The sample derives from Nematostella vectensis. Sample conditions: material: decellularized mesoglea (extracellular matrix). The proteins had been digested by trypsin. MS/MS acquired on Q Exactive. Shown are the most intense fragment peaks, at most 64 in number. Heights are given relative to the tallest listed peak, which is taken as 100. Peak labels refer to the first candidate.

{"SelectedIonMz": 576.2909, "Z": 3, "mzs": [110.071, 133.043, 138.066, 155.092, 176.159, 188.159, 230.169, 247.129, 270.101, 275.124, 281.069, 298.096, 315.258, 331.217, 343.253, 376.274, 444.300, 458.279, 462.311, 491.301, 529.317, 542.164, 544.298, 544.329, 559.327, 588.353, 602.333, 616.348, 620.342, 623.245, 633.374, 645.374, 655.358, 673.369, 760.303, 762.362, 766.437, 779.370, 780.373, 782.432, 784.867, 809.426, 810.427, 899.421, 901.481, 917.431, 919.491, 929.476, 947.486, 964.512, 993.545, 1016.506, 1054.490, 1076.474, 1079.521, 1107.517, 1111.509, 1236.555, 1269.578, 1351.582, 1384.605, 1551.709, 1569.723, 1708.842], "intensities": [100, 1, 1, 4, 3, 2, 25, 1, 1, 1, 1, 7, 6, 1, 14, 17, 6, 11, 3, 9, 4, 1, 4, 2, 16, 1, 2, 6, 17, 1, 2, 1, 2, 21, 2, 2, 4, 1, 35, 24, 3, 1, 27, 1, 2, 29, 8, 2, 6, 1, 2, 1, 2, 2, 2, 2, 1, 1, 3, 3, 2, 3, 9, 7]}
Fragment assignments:
mz,ion
376.274,y1 +K(tmt)
491.301,y2 +D
620.342,y3 +E
780.373,y4 +C(cam)
917.431,y5 +H
1054.490,y6 +H
1111.509,y7 +G
1269.578,y9 +AS
1384.605,y10 +D
343.253,b1 +(tmt)-L
458.279,b2 +D
529.317,b3 +A
616.348,b4 +S
673.369,b5 +G
810.427,b6 +H
947.486,b7 +H
1107.517,b8 +C(cam)
1236.555,b9 +E
1351.582,b10 +D
602.333,y3-H2O
762.362,y4-H2O
899.421,y5-H2O
655.358,b5-H2O
929.476,b7-H2O
315.258,a1
588.353,a4
645.374,a5
782.432,a6
919.491,a7
1079.521,a8
247.129,internal HH-CO
270.101,internal HC(cam)-CO
275.124,internal HH
298.096,internal HC(cam)
542.164,internal HC(cam)ED
110.071,H immonium
133.043,C(cam) immonium
230.169,cleaved tag
Best hit: (tmt)-LDASGHHC(cam)EDK(tmt)
Probability correct: 0.99
Monoisotopic mass: 1725.8510 Da; Precursor mass error: -0.1 ppm; Intensity explained: 82%; Backbone bonds with an ion: 10 of 10; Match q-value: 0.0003; Precursor neutral mass: 1725.851 Da